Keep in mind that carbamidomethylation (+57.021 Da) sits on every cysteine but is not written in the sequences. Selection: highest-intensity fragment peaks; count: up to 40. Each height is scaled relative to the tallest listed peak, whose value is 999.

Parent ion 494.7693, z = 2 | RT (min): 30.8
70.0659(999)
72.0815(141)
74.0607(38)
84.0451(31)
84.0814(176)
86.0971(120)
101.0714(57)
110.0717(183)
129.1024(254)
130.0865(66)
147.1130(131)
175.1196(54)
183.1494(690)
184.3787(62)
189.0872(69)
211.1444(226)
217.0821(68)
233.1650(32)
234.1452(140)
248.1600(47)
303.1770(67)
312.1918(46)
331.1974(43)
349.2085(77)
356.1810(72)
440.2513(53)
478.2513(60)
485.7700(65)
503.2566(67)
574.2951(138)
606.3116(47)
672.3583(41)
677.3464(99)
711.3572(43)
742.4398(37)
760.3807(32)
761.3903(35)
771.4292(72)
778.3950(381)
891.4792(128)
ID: PLTAQQ(+0.98)TTK
P(correct): 95%
Lower-ranked matches: none
Modifications: deamidation on Q6 | Elemental formula: C42H73N11O16 | Precursor mass error: +0.4 ppm | Measured neutral mass: 987.524 Da | Order not fixed by the main ion series: none
Assignments: 147.1130 [y1], 248.1600 [y2], 349.2085 [y3], 478.2513 [y4], 606.3116 [y5], 677.3464 [y6], 778.3950 [y7], 891.4792 [y8], 211.1444 [b2], 312.1918 [b3], 129.1024 [y1-H2O], 130.0865 [y1-NH3], 331.1974 [y3-H2O], 760.3807 [y7-H2O], 183.1494 [a2], 70.0659 [imm(P)], 74.0607 [imm(T)], 84.0451 [imm(Q-NH3)], 84.0814 [imm(K-NH3)], 86.0971 [imm(L/I)], 101.0714 [imm(Q)]

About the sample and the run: The analysed material came from Homo sapiens. Conditions of this sample: material: high-grade serous ovarian tumour tissue; clinical group: high-grade serous ovarian cancer. Proteins were digested with trypsin. Method used for fragmentation: HCD.